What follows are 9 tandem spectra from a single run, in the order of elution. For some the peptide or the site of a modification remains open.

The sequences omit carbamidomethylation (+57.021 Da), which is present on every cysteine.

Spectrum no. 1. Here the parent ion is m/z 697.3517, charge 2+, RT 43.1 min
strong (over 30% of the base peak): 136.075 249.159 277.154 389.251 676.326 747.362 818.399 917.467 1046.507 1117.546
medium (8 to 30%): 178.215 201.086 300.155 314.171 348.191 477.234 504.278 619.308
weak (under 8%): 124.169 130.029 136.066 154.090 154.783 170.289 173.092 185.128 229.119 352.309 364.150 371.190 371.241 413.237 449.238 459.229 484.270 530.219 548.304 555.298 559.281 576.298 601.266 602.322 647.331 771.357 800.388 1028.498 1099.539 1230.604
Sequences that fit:
#1 YLAEVAAGDDK[+114.0429]K | fairly confident
Molecular formula: C60H96N16O22 | From protein: 14-3-3 protein zeta/delta (YWHAZ, P63104) | Protein positions: 128-139
Matched peaks: 136.08 is imm Y, 173.09 is internal AE-CO, 185.13 is internal LA, 201.09 is internal AE, 229.12 is internal EV, 249.16 is a2+, 277.15 is b2+, 300.16 is internal AEV, 314.17 is internal LAE, 348.19 is b3+, 371.19 is internal AEVA, 371.24 is y2-H2O+, 389.25 is y2+, 413.24 is internal LAEV, 449.24 is a4+, 477.23 is b4+, 504.28 is y3+, 530.22 is internal GDDK[+114.0429], 548.30 is a5+, 559.28 is y10++, 576.30 is b5+, 619.31 is y4+, 647.33 is b6+, 676.33 is y5+, 747.36 is y6+, 800.39 is y7-H2O+, 818.40 is y7+, 917.47 is y8+, 1028.50 is y9-H2O+, 1046.51 is y9+, 1099.54 is y10-H2O+, 1117.55 is y10+

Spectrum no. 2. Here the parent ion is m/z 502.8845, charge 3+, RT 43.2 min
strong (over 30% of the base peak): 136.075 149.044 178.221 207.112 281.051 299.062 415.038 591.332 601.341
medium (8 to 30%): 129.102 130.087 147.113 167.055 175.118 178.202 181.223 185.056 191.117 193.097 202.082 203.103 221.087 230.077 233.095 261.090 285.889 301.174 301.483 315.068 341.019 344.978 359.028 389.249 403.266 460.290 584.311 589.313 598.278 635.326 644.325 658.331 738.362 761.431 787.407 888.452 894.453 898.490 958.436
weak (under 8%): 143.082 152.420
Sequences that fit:
#1 DNSTMGYM[+15.9949]MAK[+114.0429]K | fairly confident
#2 DNSTMGYMM[+15.9949]AK[+114.0429]K | doubtful
Molecular formula: C60H99N17O22S3
Matched peaks, assuming the first: 129.10 is y1-H2O+, 130.09 is y1-NH3+, 136.08 is imm Y, 147.11 is y1+, 202.08 is a2+, 230.08 is b2+, 389.25 is y2+, 460.29 is y3+, 591.33 is y4+, 738.36 is y5+, 894.45 is y7-CH4SO+, 958.44 is y7+

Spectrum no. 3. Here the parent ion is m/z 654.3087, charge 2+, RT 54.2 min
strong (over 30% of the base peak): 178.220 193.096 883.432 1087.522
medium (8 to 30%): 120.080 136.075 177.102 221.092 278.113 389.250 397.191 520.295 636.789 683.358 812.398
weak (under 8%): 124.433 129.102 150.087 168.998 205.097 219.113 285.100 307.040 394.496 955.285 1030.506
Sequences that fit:
#1 GYGFAEYMK[+114.0429]K | fairly confident
Molecular formula: C60H86N14O17S | From protein: Ribonucleoprotein PTB-binding 1 (RAVER1, Q8IY67) | Protein positions: 174-183
Matched peaks: 120.08 is imm F, 129.10 is y1-H2O+, 136.08 is imm Y, 177.10 is internal GF-CO, 193.10 is a2+, 205.10 is internal GF, 219.11 is internal FA, 221.09 is b2+, 278.11 is b3+, 389.25 is y2+, 520.30 is y3+, 683.36 is y4+, 812.40 is y5+, 883.43 is y6+, 1030.51 is y7+, 1087.52 is y8+

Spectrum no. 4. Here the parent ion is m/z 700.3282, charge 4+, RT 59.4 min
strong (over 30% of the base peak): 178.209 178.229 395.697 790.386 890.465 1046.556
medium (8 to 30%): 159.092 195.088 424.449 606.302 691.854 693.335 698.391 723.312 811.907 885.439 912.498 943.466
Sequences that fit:
#1 GHEAAQEWSQGEAGK[+114.0429]GASLPSSASWR | tentative
Matched peaks: 159.09 is imm W, 195.09 is b2+, 395.70 is y7++, 606.30 is y5+, 693.34 is y6+, 723.31 is b7+, 790.39 is y7+

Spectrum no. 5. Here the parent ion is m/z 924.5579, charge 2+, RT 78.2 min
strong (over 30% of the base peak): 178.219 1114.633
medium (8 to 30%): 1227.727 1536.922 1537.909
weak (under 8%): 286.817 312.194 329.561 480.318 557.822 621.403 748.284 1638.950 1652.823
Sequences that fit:
#1 LPTPVLLPYK[+114.0429]PQVIR | tentative
Matched peaks: 312.19 is b3+, 557.82 is y8++, 621.40 is b6+, 1114.63 is y8+, 1227.73 is y9+, 1536.92 is y12+

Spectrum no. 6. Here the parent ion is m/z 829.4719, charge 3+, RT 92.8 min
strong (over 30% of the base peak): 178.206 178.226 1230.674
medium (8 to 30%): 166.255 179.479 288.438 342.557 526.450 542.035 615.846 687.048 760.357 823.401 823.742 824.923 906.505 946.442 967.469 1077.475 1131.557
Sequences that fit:
#1 KDYSLLPLLAAAPQVGEKIAFK[+114.0429] | doubtful
#2 KDYSLLPLLAAAPQVGEK[+114.0429]IAFK | doubtful
Matched peaks, assuming the first: 615.85 is y10++, 906.51 is y7+, 1230.67 is y10+

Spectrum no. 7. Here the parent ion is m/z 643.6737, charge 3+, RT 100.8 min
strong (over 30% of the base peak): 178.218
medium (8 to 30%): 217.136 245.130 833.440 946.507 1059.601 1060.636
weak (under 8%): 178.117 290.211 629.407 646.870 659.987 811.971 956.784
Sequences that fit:
#1 MLIDFSYLLSK[+114.0429]VEEK | fairly confident
Molecular formula: C88H141N19O27S | From protein: Histone acetyltransferase KAT7 (KAT7, O95251) | Protein positions: 489-503
Matched peaks: 217.14 is a2+, 245.13 is b2+, 833.44 is y6+, 946.51 is y7+, 1059.60 is y8+

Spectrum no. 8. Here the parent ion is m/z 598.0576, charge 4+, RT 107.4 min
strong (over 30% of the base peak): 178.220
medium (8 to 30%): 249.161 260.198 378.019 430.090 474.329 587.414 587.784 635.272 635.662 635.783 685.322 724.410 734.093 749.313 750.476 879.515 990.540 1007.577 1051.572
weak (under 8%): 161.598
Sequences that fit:
#1 YSFHDVK[+114.0429]DYIQEYLTLLK | fairly confident
Molecular formula: C112H165N25O33 | From protein: E3 ubiquitin-protein ligase RNF213 (RNF213, Q63HN8) | Protein positions: 4141-4158
Matched peaks: 260.20 is y2+, 474.33 is y4+, 587.41 is y5+, 635.27 is b9++, 749.31 is b6+, 750.48 is y6+, 879.52 is y7+, 990.54 is y8-NH3+, 1007.58 is y8+

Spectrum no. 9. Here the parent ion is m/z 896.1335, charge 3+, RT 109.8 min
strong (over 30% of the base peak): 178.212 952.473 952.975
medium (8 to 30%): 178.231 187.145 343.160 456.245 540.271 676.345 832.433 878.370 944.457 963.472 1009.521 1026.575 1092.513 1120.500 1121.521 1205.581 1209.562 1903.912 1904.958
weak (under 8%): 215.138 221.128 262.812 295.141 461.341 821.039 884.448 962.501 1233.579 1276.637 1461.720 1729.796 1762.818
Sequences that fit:
#1 ITLNDLIPAFQNLLK[+114.0429]DCEAEVR | tentative
Matched peaks: 187.15 is a2+, 215.14 is b2+, 343.16 is internal LND, 456.25 is internal LNDL, 540.27 is b5-NH3+, 878.37 is y7+, 952.47 is y15++, 952.98 is y15++ M+1, 1120.50 is y8+, 1233.58 is y9+, 1903.91 is y15+

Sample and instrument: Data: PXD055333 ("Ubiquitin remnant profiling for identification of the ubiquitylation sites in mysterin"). Source species: Homo sapiens. Sample conditions: strain: HEK293T; material: cells; genotype: mysterin RING finger mutant (H4014N) overexpression; extract: K-ε-GG ubiquitin remnant peptide enrichment. Proteins were proteolysed with trypsin. The instrument was Orbitrap Fusion Lumos, and the fragmentation method was HCD.